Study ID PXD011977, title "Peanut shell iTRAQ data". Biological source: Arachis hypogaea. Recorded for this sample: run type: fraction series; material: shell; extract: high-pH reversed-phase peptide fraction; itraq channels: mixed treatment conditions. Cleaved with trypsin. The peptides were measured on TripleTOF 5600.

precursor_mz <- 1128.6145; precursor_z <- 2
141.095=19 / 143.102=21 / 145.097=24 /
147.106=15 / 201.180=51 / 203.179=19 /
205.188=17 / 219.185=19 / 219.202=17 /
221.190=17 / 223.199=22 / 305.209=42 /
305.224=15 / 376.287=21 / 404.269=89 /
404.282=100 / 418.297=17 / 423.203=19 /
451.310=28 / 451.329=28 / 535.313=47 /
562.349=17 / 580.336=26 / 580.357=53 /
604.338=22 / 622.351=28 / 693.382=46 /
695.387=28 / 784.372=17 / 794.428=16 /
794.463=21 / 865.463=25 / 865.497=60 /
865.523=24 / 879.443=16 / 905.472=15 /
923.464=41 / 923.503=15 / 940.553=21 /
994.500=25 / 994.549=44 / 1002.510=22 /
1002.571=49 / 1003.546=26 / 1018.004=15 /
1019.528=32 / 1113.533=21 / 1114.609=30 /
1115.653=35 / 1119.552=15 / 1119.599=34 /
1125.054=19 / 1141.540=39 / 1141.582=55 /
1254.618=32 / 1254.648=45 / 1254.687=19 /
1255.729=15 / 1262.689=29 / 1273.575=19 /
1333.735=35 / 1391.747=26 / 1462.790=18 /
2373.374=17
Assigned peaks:
  451.310 y1+ +K[iTRAQ8plex]
  580.357 y2+ +E
  695.387 y3+ +D
  865.497 y5+ +GL
  1002.571 y6+ +H
  1115.653 y7+ +I
  1262.689 y8+ +F
  1333.735 y9+ +A
  1462.790 y10+ +E
  404.282 b1+ +[iTRAQ8plex]-V
  535.313 b2+ +M
  622.351 b3+ +S
  693.382 b4+ +A
  794.428 b5+ +T
  923.464 b6+ +E
  994.500 b7+ +A
  1141.582 b8+ +F
  1254.687 b9+ +I
  1391.747 b10+ +H
  562.349 y2-H2O+
  604.338 b3-H2O+
  905.472 b6-H2O+
  376.287 a1+
  1119.599 precursor-H2O++
  305.209 whole tag
Likeliest peptide: [iTRAQ8plex]-VMSATEAFIHGLDEK[iTRAQ8plex] (99%)
Mods: an iTRAQ 8-plex tag on the N-terminus and an iTRAQ 8-plex tag on K15 | Chemical formula: C86[13C]14H162N24[15N]2O30S | Error: +2.8 ppm | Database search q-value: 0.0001 | Residues the ladder does not order: G11-L12